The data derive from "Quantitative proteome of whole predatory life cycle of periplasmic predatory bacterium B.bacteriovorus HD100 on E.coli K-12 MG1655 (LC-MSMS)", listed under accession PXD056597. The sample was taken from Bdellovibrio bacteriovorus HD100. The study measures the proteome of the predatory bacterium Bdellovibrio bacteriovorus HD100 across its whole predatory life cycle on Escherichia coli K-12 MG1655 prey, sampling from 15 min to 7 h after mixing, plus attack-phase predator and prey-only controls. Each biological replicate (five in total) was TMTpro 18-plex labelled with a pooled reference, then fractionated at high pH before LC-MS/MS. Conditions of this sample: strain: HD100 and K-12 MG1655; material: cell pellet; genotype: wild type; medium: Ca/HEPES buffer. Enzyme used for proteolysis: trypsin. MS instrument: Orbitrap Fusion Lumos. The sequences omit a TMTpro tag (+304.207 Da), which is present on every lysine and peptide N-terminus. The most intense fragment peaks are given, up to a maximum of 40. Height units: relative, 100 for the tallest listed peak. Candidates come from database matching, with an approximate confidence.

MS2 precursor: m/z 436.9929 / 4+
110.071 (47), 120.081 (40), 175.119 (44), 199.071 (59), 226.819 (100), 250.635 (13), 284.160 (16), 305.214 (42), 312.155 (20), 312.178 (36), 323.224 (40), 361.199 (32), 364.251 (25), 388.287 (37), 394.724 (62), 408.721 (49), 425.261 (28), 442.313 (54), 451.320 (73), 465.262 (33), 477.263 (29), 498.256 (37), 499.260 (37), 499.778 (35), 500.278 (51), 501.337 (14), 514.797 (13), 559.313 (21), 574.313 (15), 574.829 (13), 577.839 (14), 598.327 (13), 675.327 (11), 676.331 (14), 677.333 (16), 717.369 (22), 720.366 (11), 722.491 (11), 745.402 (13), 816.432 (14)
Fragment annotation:
110.071,immonium H
175.119,y1
305.214,cleaved tag
312.178,y2
408.721,b4++
425.261,y3
465.262,b5++
501.337,b2-CH4SO
514.797,b6++
717.369,y5
816.432,b4
Likeliest peptide: IM(+15.99)NHLVYELHR
Conf.: secure
Molecular formula: C72[13C]7H126N20[15N]2O20S; Error: +0.6 ppm; Bond coverage: 6 of 10; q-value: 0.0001; Organism: Bdellovibrio bacteriovorus; Order taken from the database: I1-H4, Y7-E8